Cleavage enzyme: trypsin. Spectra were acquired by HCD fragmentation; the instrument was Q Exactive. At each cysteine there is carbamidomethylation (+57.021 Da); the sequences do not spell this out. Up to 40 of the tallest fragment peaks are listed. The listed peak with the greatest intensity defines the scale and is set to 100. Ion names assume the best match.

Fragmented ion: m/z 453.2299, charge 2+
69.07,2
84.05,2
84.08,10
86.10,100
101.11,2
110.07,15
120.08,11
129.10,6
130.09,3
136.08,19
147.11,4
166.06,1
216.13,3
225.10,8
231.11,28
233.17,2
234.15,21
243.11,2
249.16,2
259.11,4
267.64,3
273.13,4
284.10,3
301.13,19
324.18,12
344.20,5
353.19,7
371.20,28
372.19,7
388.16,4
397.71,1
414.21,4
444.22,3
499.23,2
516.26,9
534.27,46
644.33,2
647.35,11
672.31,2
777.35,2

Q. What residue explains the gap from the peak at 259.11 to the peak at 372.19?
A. It works out to 113.08, which fits leucine or isoleucine (L/I) (residue mass 113.08).

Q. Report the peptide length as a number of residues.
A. It contains 7 residues.

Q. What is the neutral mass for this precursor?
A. The calculation (m/z − 1.00728) × 2 returns 904.445 Da.

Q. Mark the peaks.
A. 147.11 y1 +K, 234.15 y2 +S, 371.20 y3 +H, 534.27 y4 +Y, 267.64 y4++, 647.35 y5 +I, 324.18 y5++, 397.71 y6++ +F, 259.11 b2 +[-17.0265]-QF, 372.19 b3 +I, 672.31 b5 +YH, 129.10 y1-H2O, 130.09 y1-NH3, 216.13 y2-H2O, 353.19 y3-H2O, 516.26 y4-H2O, 84.05 a1, 231.11 a2, 344.20 a3, 444.22 precursor-H2O++, 225.10 internal HS, 273.13 internal YH-CO, 301.13 internal YH, 388.16 internal YHS, 414.21 internal IYH, 84.08 K-NH3 immonium, 86.10 L/I immonium, 101.11 K immonium, 110.07 H immonium, 120.08 F immonium, 136.08 Y immonium

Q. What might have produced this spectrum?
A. [-17.0265]-QFIYHSK
Chance of being right: 99%

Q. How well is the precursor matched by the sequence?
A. Calc. m/z 453.2294, error +1.0 ppm.

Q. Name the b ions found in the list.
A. b2, b3 and b5.

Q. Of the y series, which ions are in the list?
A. y1, y2, y3, y4, y5 and y6.

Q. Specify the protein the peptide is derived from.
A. 5'-3' exoribonuclease 1 (XRN1, P22147), residues 1238 to 1244.